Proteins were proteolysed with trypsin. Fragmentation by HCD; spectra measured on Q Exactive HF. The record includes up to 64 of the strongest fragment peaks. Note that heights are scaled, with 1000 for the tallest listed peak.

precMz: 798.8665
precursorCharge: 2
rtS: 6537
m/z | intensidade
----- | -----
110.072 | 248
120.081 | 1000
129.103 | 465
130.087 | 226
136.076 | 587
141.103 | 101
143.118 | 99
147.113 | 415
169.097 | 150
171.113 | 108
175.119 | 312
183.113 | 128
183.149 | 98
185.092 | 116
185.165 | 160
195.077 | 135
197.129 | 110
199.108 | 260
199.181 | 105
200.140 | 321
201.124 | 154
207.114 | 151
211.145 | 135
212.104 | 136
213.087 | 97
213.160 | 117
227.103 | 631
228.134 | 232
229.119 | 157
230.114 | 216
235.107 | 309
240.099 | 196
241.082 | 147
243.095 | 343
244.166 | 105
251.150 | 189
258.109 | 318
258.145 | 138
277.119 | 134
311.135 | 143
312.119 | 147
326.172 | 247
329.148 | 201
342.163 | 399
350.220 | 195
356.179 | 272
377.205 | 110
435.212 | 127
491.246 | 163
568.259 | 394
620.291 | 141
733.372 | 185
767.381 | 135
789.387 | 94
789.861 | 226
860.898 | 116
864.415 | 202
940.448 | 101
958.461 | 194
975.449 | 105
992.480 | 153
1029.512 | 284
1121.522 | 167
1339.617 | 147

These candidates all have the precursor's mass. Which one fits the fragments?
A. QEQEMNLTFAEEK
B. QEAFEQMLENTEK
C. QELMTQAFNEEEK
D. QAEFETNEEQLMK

It's B: QEAFEQMLENTEK. Number of matched b and y ions: 3 for A, 11 for B, 3 for C and 4 for D.

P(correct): 0.99
Peak labels:
120.081,imm F
129.103,y1-18
130.087,y1-17
147.113,y1
230.114,a2
240.099,b2-18
241.082,b2-17
258.109,b2
258.145,y2-18
311.135,b3-18
312.119,b3-17
329.148,b3
377.205,y3
491.246,y4
620.291,y5
733.372,y6
789.861,precursor-18(2+)
864.415,y7
975.449,y8-17
992.480,y8
1121.522,y9
1339.617,y11